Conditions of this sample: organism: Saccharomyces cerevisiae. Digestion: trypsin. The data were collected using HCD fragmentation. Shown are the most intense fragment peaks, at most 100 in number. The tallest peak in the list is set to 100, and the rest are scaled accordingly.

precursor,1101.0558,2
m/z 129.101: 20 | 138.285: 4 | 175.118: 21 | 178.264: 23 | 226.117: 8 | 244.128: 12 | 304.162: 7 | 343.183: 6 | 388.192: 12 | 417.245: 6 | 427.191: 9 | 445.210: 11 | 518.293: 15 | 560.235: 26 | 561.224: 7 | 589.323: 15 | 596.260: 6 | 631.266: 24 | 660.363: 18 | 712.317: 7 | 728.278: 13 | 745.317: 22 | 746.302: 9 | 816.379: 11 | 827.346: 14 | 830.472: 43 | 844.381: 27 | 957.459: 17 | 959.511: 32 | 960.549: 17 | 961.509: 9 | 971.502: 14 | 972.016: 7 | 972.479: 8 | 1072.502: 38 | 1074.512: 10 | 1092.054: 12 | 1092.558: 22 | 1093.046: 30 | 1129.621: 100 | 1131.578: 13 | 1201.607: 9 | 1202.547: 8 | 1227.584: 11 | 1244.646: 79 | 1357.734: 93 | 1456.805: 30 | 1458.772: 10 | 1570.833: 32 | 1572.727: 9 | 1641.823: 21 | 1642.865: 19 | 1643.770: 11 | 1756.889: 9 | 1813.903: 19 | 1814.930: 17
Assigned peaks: 175.118 y1, 304.162 y2, 417.245 y3, 518.293 y4, 589.323 y5, 660.363 y6, 830.472 y8, 959.511 y9, 1129.621 y11, 1244.646 y12, 1357.734 y13, 1456.805 y14, 1570.833 y15, 1756.889 y17, 1813.903 y18, 971.502 y19^2, 445.210 b5, 560.235 b6, 631.266 b7, 745.317 b8, 844.381 b9, 957.459 b10, 1072.502 b11, 427.191 b5-H2O, 728.278 b8-NH3, 827.346 b9-NH3, 816.379 a9, 1092.054 p-H2O^2, 1092.558 p-NH3^2, 244.128 int DK
Leading candidate: SGDKGDANVIDGLEGLAATIER [high]
Calculated mass: 2200.0972 Da | Share of listed intensity explained: 72% | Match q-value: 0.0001 | Precursor neutral mass: 2200.097 Da